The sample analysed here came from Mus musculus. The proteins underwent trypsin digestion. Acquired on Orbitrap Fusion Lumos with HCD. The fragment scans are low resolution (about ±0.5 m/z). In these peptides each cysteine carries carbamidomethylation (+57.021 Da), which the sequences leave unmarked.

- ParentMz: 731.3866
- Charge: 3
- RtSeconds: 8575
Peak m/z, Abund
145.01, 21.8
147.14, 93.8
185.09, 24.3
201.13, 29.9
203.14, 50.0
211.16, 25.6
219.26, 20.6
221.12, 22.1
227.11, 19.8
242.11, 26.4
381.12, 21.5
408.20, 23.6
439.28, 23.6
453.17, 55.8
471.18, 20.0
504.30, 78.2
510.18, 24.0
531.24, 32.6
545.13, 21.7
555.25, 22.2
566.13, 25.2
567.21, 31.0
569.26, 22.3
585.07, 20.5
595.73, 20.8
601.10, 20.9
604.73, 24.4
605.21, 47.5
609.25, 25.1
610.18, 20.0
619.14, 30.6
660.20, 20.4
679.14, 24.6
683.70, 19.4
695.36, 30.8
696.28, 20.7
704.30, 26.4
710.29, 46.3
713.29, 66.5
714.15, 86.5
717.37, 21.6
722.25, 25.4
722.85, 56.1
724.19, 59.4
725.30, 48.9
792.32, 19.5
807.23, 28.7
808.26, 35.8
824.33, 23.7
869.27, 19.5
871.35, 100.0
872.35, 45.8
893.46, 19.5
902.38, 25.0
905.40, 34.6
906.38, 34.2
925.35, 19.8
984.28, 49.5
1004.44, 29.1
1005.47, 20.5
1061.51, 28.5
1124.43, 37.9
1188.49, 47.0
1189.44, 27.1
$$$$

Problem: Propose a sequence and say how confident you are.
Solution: {"LPKPVQELVGM(ox)IFDVESM(ox)K": "very strong, 99%"}

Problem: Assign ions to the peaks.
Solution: 147.14 = y1 +K | 381.12 = y3 +SM(ox) | 510.18 = y4 +E | 609.25 = y5 +V | 724.19 = y6 +D | 871.35 = y7 +F | 984.28 = y8 +I | 566.13 = y9++ +M(ox) | 1188.49 = y10 +G | 211.16 = b2 +LP | 905.40 = b8 | 453.17 = b8++ | 1004.44 = b9 +V | 1061.51 = b10 +G | 531.24 = b10++ | 605.21 = b11++ +M(ox) | 595.73 = b11-H2O++ | 408.20 = a4 | 792.32 = b7 or b14++ | 872.35 = y7 13C | 1005.47 = b9 13C | 1189.44 = y10 13C

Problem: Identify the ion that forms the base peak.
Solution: That peak, m/z 871.35, is y7: the last 7 residues (FDVESMK), charge 1+.

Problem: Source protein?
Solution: Poly [ADP-ribose] polymerase (Parp1, Q921K2), residues 665 to 683.

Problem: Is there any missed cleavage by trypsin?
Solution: No.

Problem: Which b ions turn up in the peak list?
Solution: b2, b8, b9, b10 and b11.